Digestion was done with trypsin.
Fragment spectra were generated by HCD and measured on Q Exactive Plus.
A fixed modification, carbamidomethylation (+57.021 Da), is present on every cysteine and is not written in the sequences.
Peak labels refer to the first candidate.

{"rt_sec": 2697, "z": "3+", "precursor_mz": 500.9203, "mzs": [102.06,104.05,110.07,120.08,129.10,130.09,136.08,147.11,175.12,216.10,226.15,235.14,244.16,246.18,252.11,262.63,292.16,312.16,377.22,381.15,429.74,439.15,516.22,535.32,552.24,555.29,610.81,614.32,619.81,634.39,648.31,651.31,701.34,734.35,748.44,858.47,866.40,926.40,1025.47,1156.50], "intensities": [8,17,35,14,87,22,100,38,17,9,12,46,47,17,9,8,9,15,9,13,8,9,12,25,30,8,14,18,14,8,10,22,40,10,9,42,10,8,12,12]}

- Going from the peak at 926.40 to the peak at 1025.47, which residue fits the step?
  Here the gap is 99.07, a match for valine (V) with its residue mass of 99.07.

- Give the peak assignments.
  imm(Y) = 136.08, y1-H2O = 129.10, a2 = 235.14, y8 = 858.47, y12^2 = 701.34, y1 = 147.11, imm(H) = 110.07, y1-NH3 = 130.09, imm(M) = 104.05, y2 = 246.18, y11-H2O^2 = 610.81, y11^2 = 619.81, ENH internal = 381.15, b9 = 1025.47, y3 = 377.22, NH internal = 252.11, b8 = 926.40, y8^2 = 429.74, y10^2 = 555.29, imm(E) = 102.06

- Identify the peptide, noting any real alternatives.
  VYENHPEGVVMVK
Certainty: near certain, 99%